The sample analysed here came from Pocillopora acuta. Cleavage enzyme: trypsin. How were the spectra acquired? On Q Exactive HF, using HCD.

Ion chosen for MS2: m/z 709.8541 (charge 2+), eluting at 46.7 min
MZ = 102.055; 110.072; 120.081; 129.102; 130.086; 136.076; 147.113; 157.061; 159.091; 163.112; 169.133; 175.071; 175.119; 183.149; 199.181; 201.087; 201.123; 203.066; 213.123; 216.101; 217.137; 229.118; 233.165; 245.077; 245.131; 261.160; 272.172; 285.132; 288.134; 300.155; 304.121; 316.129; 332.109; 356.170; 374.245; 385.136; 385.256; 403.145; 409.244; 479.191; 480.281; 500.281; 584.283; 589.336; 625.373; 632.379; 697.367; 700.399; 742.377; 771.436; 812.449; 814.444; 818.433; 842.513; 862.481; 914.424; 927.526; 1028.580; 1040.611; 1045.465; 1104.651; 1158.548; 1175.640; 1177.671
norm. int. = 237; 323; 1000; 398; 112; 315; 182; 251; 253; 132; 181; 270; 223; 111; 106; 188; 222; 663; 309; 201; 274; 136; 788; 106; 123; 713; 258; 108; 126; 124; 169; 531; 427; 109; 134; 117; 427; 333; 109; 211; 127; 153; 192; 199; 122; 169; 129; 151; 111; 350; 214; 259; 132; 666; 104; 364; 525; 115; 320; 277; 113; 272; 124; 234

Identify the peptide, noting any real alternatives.
FLLMGDFDAYVK
Confidence in the match: very high

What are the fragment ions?
120.081,imm. F
129.102,y1-H2O
130.086,y1-NH3
136.076,imm. Y
147.113,y1
233.165,a2
261.160,b2
374.245,b3
409.244,y3
480.281,y4
742.377,y6
914.424,y8
1045.465,y9
1158.548,y10

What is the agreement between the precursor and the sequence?
From the calculated m/z, 709.8549, an error of -1.1 ppm follows.

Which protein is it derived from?
Alpha-1,4 glucan phosphorylase (PMEA_00019409, A0AAU9X9F7, Pocillopora meandrina), residues 776 to 787.

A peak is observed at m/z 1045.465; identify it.
m/z 1045.465 is assigned as y9, that is, the last 9 residues (MGDFDAYVK), charge 1+.